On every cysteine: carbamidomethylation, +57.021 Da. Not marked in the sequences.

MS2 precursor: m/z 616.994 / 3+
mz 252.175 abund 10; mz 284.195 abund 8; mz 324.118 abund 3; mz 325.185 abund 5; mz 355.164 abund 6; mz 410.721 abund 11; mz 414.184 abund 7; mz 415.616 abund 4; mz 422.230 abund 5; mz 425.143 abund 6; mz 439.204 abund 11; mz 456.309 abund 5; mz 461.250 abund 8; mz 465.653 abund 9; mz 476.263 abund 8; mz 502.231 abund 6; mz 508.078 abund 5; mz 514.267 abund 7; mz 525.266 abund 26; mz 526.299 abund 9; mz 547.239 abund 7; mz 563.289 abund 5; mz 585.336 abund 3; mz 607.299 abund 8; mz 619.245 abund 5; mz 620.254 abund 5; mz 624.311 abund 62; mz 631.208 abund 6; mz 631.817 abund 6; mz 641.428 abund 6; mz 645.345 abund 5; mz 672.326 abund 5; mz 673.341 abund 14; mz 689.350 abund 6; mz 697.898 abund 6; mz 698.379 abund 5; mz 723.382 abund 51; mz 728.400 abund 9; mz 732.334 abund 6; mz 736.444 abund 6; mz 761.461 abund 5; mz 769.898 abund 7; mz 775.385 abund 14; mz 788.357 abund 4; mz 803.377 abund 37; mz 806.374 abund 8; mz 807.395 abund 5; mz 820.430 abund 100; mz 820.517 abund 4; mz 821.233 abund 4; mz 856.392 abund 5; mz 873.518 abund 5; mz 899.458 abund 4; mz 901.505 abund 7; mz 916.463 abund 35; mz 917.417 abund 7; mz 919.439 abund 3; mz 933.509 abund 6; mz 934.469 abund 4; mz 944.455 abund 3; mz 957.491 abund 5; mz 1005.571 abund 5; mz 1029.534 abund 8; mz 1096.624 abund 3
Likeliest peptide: unidentified

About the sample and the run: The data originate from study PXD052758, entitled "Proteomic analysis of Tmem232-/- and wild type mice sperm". The sample analysed here came from Mus musculus. Experimental condition: material: sperm from caudal epididymis; time: 8 weeks old; multiplexed genotypes: Tmem232 knockout and wild type. The peptides result from digestion with trypsin. The mass spectrometer was timsTOF Pro. Fragment peaks have been charge-reduced to 1+ wherever their charge could be determined.